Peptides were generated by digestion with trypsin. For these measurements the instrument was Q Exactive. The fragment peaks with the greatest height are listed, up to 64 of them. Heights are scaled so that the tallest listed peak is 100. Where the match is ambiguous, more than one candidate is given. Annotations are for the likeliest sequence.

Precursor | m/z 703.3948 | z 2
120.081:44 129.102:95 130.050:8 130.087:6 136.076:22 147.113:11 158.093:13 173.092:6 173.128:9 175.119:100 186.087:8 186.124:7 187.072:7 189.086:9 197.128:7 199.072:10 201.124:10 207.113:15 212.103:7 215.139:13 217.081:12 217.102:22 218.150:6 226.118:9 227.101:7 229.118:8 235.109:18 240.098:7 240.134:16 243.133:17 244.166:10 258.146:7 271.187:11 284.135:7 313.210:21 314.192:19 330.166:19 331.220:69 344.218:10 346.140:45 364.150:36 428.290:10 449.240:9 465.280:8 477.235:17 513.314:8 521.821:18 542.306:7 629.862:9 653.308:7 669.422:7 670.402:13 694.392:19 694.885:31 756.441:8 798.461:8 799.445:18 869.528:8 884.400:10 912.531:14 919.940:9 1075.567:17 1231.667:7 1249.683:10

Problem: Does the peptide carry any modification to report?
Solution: No, none to report.

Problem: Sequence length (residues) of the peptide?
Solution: Peptide length = 11 residues.

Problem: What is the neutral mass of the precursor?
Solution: The calculation (m/z − 1.00728) × 2 returns 1404.775 Da.

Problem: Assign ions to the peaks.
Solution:
* 175.119 = y1
* 331.220 = y2
* 346.140 = b3-H2O
* 120.081 = imm(F)
* 364.150 = b3
* 694.885 = precursor-NH3^2+
* 313.210 = y2-H2O
* 330.166 = internal SEL
* 694.392 = precursor-H2O^2+
* 314.192 = y2-NH3
* 235.109 = b2
* 521.821 = y8^2+
* 799.445 = y6-NH3
* 1075.567 = b9
* 477.235 = b4
* 243.133 = internal EL
* 240.134 = internal EK-H2O
* 207.113 = a2
* 912.531 = y7-NH3
* 215.139 = internal EL-CO
* 158.093 = y1-NH3
* 670.402 = y5-NH3
* 217.081 = internal SE
* 344.218 = y5^2+
* 201.124 = internal ID-CO
* 199.072 = internal SE-H2O
* 189.086 = internal SE-CO
* 629.862 = y10^2+
* 449.240 = a4
* 229.118 = internal ID
* 513.314 = y8-NH3^2+
* 465.280 = y7^2+
* 798.461 = y6-H2O
* 1231.667 = b10
* 542.306 = y4-NH3
* 669.422 = y5-H2O
* 258.146 = internal EK

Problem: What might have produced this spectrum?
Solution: FSELLEKIDRR [99%]